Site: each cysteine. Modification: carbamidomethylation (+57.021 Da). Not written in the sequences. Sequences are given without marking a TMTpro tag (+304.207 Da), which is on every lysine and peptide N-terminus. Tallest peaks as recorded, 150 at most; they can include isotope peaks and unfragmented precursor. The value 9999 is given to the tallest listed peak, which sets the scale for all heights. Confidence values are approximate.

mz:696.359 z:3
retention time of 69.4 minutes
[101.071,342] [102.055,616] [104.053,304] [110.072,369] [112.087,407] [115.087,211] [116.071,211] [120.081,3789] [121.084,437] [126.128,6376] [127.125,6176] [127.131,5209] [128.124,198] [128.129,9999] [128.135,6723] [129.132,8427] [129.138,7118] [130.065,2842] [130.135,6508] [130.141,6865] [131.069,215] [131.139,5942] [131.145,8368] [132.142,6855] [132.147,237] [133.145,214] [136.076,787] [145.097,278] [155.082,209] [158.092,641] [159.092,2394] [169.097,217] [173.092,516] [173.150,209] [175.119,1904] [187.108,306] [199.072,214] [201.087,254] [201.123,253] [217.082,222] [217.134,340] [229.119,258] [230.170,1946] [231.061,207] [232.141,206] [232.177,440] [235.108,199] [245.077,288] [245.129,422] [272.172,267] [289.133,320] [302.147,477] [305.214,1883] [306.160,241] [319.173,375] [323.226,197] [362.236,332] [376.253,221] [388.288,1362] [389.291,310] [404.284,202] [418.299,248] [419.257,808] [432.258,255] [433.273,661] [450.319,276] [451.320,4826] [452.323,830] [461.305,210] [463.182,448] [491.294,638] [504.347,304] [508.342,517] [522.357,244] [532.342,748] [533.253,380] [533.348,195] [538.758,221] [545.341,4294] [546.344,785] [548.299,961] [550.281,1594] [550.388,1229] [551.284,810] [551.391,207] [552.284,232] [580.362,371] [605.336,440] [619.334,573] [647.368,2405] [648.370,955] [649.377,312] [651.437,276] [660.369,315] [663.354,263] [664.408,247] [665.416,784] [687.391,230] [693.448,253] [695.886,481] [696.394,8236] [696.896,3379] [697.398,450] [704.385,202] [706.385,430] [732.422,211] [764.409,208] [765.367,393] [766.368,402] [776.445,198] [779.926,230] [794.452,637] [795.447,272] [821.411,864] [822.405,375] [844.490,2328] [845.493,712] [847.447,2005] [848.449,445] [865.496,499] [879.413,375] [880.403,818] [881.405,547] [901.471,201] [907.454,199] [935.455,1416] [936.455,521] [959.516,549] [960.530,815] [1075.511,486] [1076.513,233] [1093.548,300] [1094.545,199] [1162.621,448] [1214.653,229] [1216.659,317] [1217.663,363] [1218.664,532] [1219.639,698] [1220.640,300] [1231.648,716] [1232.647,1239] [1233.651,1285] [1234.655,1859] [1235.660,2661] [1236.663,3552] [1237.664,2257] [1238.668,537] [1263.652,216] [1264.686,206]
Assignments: imm(E) = 102.06 | reporter = 126.13 | reporter = 127.13 | reporter = 127.13 | reporter = 128.12 | reporter = 128.13 | reporter = 128.14 | reporter = 129.13 | reporter = 129.14 | reporter = 130.14 | reporter = 130.14 | reporter = 131.14 | reporter = 131.15 | reporter = 132.14 | reporter = 132.15 | reporter = 133.15 | imm(W) = 159.09 | tag ion = 305.21 | y1 = 451.32 | y1 isotope = 452.32 | b1 = 491.29 | y2 = 550.39 | y2 isotope = 551.39 | b3 = 605.34 | y3 = 665.42 | b4 = 706.39 | y4-H2O = 776.45 | y4 = 794.45 | b5 = 821.41 | y5 = 865.50 | a6 = 907.45 | b6 = 935.46 | b6 isotope = 936.46
Likeliest peptide: WGGTDNWTAEDVK
Confidence in the match: 99%
Modifications: only the fixed ones; Molecular formula: C81[13C]14H141N19[15N]4O29; Cleavages seen: 10 of 12; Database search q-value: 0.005
Probable second peptide in the scan: QDALDLISGR (2+, m/z 696.39): y1 = 175.12 | y2 = 232.14 | y3 = 319.17 | y4 = 432.26 | y5 = 545.34 | b2 = 548.30 | b3 = 619.33 | y6 = 660.37 | b4 = 732.42 | y8 = 844.49 | b5 = 847.45 | y9 = 959.52 | b6 = 960.53 | b9 = 1217.66

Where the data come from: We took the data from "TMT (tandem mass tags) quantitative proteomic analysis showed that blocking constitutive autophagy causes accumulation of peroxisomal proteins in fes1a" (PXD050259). The sample was obtained from Arabidopsis thaliana. The study asks how autophagy contributes to acquired thermotolerance in Arabidopsis lacking the HSP70 co-chaperone FES1a. atg7 and atg7 fes1a seedlings were heat-acclimated, exposed to lethal heat stress and allowed to recover for 24 h, with unstressed seedlings as controls, in three biological replicates. Proteomes were compared by TMT quantitative proteomics. Enzymatic digestion was performed using trypsin. The measurements used Q Exactive HF as the mass spectrometer and HCD for fragmentation.